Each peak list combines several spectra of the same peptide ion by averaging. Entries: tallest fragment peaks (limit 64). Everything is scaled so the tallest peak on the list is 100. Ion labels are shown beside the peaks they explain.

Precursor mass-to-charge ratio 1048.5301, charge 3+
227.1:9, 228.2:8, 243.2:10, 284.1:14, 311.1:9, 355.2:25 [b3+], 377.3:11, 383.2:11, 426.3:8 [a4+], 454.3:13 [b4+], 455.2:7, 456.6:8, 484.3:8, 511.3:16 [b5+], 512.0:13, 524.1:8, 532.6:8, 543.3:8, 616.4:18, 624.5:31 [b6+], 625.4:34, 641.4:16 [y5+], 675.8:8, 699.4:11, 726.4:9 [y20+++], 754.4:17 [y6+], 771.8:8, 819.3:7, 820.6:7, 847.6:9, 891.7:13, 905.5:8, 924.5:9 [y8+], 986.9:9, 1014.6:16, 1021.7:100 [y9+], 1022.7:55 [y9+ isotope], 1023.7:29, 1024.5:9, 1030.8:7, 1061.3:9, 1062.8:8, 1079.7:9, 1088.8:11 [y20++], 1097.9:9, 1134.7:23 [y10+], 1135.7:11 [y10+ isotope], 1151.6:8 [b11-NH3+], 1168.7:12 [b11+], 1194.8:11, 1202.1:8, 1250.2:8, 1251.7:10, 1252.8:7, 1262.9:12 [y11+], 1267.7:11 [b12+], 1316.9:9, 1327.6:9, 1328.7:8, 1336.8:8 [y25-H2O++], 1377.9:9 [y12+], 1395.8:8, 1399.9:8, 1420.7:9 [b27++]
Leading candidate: APWVGITQDEAVAQNADN(deam)QLPGIISHIER
Match confidence: 75%
Alternative assignments: APWVGITQDEAVAQN(deam)ADNQLPGIISHIER (prob. 20%)
The fragments leave the site open.
Taxon: Escherichia coli

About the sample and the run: Sample species: Escherichia coli. Fragmentation used: HCD. Fragments were measured at unit resolution, so match them within 0.5 m/z.